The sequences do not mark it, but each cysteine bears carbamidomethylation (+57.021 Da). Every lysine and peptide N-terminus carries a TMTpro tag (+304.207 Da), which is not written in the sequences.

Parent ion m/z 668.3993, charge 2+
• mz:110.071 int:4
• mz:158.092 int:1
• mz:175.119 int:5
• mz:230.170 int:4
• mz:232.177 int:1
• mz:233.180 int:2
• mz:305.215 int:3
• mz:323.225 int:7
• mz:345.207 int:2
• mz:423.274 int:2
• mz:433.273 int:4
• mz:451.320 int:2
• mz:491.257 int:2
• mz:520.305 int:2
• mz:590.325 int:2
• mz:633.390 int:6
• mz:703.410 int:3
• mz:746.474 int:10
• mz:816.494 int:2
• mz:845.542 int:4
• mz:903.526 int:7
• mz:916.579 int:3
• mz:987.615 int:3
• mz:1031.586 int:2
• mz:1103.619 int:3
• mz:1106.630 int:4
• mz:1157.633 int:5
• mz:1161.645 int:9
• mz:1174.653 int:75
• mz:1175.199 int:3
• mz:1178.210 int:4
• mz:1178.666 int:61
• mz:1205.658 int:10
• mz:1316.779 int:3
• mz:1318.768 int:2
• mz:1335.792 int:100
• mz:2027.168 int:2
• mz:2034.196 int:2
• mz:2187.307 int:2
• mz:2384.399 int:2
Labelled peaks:
- 175.119: y1
- 491.257: y5
- 590.325: y6
- 703.410: y7
- 816.494: y8
- 903.526: y9
- 433.273: b1
- 520.305: b2
- 633.390: b3
- 746.474: b4
- 845.542: b5
- 916.579: b6
- 987.615: b7
- 158.092: y1-NH3
- 1335.792: precursor
- 305.215: whole tag
Match: QSIIVAASSR - 0.90
Modified residues: only the fixed ones
Monoisotopic mass: 1334.7843 Da
Precursor error: -0.2 ppm
Share of listed intensity explained: 43%
Backbone bonds with an ion: 8 of 9
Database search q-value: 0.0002
Protein: FERM, ARHGEF and pleckstrin domain-containing protein 1 (Farp1, F1LYQ8)
Location: 836-845
Species: Rattus norvegicus
Observed mass: 1334.784 Da
Stretches of unproven order: none

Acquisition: The sample derives from Rattus norvegicus. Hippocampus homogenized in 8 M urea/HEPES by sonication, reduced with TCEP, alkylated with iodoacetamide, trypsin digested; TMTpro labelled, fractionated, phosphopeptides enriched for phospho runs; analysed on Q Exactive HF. The sample: material: hippocampus; time: aged (70 weeks old at start); tmt mix: ethanol gavage and water gavage rats; fraction: 8. The peptides result from digestion with trypsin. Run on Q Exactive HF.